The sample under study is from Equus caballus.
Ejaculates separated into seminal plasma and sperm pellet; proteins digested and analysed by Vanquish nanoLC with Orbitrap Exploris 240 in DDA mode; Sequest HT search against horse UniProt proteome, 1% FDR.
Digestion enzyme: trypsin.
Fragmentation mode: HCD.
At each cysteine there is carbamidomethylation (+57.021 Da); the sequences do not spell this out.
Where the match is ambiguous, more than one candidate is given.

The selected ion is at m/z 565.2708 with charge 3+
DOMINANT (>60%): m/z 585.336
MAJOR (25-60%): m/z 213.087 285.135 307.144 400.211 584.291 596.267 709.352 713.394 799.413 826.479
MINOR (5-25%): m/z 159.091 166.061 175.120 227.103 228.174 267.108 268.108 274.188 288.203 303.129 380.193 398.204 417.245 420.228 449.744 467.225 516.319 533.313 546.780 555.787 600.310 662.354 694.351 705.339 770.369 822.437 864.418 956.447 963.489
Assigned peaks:
  159.091 immonium W
  175.120 y1
  285.135 b2
  584.291 y5
  705.339 y11^2
  770.369 y6
  956.447 y7
Top hit: FHPEVQWWGSHQR
Match confidence: 90%
Chemical formula: C79H104N24O19; Theoretical neutral mass: 1692.7910 Da; Cleavages seen: 5 of 12; Protein's organism: Equus caballus; Measured neutral mass: 1692.791 Da; Order taken from the database: F1-H2, P3-Q6, G9-Q12